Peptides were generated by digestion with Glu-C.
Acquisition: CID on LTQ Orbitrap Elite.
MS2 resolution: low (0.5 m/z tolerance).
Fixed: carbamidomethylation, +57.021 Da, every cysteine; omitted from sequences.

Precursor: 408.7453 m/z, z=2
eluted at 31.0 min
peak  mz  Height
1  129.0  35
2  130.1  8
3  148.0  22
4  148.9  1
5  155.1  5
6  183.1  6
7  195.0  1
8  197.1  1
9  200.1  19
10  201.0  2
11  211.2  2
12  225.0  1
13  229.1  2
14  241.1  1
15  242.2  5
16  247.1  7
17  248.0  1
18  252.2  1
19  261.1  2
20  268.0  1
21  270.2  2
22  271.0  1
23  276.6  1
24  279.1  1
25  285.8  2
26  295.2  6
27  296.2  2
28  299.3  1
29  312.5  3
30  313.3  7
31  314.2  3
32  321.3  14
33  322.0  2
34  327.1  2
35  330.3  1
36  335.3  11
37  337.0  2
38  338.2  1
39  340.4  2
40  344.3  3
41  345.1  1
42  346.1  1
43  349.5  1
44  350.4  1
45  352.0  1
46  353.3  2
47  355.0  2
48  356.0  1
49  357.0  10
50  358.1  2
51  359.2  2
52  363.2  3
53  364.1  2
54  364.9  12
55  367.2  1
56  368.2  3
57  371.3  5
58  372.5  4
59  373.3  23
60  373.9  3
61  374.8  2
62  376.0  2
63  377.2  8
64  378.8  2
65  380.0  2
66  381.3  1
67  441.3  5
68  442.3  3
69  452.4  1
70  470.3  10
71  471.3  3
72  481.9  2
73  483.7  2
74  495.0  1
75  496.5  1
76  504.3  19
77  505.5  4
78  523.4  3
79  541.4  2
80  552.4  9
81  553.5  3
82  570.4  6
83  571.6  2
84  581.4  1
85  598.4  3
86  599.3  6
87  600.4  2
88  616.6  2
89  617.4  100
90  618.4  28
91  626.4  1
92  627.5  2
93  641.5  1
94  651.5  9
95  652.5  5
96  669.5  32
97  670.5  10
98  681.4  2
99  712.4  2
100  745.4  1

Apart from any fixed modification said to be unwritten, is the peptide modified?
No, nothing to report.

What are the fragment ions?
m/z 148.0: y1
m/z 183.1: b2-NH3
m/z 200.1: b2
m/z 247.1: y2
m/z 295.2: b3-H2O
m/z 313.3: b3
m/z 335.3: b6++
m/z 373.3: y6++
m/z 441.3: b4
m/z 504.3: y4
m/z 505.5: y4 13C
m/z 552.4: b5-H2O
m/z 570.4: b5
m/z 571.6: b5 13C
m/z 599.3: y5-H2O
m/z 600.4: y5-H2O 13C
m/z 617.4: y5
m/z 618.4: y5 13C
m/z 651.5: b6-H2O
m/z 669.5: b6
m/z 670.5: b6 13C

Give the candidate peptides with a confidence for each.
AKLKEVE
Certainty: almost certain

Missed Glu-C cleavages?
Yes, 1; the enzyme did not cut after E5.